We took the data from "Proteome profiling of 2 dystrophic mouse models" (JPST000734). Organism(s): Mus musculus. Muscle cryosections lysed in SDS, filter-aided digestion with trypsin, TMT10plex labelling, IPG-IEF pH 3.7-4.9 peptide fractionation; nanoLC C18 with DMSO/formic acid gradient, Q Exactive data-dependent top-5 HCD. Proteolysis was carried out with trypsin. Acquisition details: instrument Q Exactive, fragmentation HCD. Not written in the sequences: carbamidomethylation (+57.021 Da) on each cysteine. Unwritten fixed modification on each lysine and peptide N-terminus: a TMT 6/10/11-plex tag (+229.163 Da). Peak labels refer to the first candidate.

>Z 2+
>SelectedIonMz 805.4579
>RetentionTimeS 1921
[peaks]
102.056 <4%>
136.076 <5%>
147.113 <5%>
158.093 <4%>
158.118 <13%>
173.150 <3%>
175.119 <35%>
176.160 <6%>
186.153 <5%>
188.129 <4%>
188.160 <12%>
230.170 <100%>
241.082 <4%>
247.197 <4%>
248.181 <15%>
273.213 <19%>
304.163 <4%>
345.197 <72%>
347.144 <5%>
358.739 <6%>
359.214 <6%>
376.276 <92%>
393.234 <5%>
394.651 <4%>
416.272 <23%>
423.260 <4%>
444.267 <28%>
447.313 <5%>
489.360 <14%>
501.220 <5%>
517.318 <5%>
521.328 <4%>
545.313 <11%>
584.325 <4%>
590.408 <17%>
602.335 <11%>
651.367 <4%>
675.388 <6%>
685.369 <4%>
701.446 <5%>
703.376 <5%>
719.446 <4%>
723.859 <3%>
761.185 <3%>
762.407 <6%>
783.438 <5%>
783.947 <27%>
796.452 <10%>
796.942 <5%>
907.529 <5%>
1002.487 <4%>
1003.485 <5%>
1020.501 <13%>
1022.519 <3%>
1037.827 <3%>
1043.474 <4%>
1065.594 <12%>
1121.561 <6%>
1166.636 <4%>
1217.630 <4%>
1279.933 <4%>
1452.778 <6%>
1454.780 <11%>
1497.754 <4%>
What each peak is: y1 +K (376.276); y2 +I (489.360); y3 +T (590.408); y4 +E (719.446); y6 +TS (907.529); y8 +GT (1065.594); y9 +T (1166.636); b1 +N[Deamidated] (345.197); b2 +V (444.267); b3 +T (545.313); b4 +G (602.335); b5 +T (703.376); b8 +TSE (1020.501); b9 +T (1121.561); y4-18 (701.446); b4-18 (584.325); b5-18 (685.369); b8-18 (1002.487); b8-17 (1003.485); a2 (416.272); a3 (517.318); a5 (675.388); prec-18^2 (796.452); prec-17^2 (796.942); immonium E (102.056); cleaved tag (230.170)
Suggested sequence: N[Deamidated]VTGTTSETIK
Confidence in the match: very high
Precursor mass error: +2.3 ppm; Explained intensity: 64%; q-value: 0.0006; Precursor neutral mass: 1608.901 Da